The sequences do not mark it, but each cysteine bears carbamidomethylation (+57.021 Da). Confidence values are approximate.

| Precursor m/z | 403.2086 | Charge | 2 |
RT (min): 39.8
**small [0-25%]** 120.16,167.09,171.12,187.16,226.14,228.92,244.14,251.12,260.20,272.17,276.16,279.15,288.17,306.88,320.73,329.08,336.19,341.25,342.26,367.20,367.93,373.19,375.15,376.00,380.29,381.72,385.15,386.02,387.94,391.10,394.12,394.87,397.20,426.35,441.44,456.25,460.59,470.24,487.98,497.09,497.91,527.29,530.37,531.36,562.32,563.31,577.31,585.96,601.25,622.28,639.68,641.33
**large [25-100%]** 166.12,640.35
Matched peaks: y1 (166.12), y3 (336.19), y5 (562.32), b2 (244.14), b4 (470.24), b5 (527.29), b6 (640.35), prec-H2O(2+) (394.12), imm F (120.16), y5 M+1 (563.31), b6 M+1 (641.33)
Call: KDPEGLF
Chance of being right: 0.99
Alternative assignments: none
Mods: none | Error: +1.1 ppm | Cleavages seen: 4 of 6 | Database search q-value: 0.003 | Measured neutral mass: 804.403 Da | Peptide ends: one end was not made by the enzyme | Stretches of unproven order: K1-D2, P3-E4

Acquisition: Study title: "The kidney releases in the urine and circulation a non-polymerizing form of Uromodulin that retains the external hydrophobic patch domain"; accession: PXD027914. Biological source: Homo sapiens. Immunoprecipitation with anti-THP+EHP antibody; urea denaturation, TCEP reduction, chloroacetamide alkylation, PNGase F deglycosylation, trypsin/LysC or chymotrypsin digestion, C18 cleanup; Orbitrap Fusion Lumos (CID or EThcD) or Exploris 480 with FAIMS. Experimental condition: method: Orbitrap Fusion Lumos, chymotrypsin digest, CID. Digestion enzyme: chymotrypsin. Fragmentation | CID. The fragment scans are low resolution (about ±0.5 m/z).